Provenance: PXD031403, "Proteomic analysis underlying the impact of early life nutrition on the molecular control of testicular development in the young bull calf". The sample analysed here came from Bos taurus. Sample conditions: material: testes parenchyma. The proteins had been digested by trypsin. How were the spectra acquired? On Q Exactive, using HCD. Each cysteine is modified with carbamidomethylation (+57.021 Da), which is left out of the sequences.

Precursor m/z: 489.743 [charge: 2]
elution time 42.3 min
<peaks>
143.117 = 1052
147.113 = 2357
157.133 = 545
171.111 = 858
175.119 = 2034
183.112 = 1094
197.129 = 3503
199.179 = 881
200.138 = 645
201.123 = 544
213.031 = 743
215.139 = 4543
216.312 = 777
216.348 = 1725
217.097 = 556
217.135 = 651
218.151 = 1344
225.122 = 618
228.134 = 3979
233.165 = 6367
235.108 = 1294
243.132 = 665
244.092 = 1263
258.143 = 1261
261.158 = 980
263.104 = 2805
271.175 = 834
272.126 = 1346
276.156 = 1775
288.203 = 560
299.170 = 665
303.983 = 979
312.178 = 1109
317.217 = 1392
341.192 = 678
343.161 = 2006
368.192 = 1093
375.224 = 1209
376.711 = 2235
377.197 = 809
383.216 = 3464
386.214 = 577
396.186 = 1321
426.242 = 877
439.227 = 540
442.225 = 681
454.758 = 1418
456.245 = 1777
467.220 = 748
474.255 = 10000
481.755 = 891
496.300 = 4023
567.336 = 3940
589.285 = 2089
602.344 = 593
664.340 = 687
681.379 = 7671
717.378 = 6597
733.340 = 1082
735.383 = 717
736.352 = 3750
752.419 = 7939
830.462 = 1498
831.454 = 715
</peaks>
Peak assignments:
y(1) +K	147.11
y(2) +E	276.16
y(4) +PT	474.26
y(5) +D	589.29
y(6) +F	736.35
b(2) +EI	243.13
y(2)-H2O	258.14
y(4)-H2O	456.25
b(2)-H2O	225.12
a(2)	215.14
Assignment: EIFDPTEK (high)
Mods: none
Molecular formula: C44H67N9O16
Monoisotopic mass: 977.4706 Da
Intensity explained: 23%
Bonds covered: 5 of 7
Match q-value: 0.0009
Residues the ladder does not order: E1-I2, P5-T6